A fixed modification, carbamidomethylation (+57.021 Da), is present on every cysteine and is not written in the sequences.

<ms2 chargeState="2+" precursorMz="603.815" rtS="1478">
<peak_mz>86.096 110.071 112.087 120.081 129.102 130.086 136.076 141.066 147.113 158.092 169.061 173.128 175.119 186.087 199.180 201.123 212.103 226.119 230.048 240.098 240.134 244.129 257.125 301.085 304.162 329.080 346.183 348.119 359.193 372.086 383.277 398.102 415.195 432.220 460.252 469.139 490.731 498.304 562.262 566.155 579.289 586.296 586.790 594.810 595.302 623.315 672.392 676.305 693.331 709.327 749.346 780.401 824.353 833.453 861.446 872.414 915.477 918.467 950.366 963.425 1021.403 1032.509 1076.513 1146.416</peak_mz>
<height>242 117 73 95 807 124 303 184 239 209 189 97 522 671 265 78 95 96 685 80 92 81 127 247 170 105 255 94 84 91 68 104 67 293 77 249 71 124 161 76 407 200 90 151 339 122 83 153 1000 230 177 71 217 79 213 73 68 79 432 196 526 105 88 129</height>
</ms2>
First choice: LIRDFSEGNR (0.99)
Modified residues: none | Explained intensity: 29% | Backbone bonds with an ion: 7 of 9 | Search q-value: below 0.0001 | Observed mass: 1205.615 Da | Residues whose order the peaks leave open: S6-E7
Ion assignments:
ion	m/z
y1 +R	175.119
y3 +GN	346.183
y5 +SE	562.262
y6 +F	709.327
y7 +D	824.353
y8++ +R	490.731
b3 +LIR	383.277
b4 +D	498.304
b7 +FSE	861.446
b8 +G	918.467
b9 +N	1032.509
y1-NH3	158.092
y8-NH3	963.425
y9-NH3	1076.513
a2	199.180
a7	833.453
precursor-H2O++	594.810
precursor-NH3++	595.302
immonium L/I	86.096
immonium R-NH3	112.087
immonium F	120.081

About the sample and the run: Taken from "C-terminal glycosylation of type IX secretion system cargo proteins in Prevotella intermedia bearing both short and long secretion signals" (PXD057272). This sample is of Prevotella intermedia ATCC 25611 = DSM 20706 origin. The sample: strain: ATCC 25611; medium: brain-heart infusion and tryptic soy broth with hemin, vitamin K and cysteine; time: 24 h growth. Cleavage enzyme: trypsin. Acquired on Orbitrap Fusion Lumos.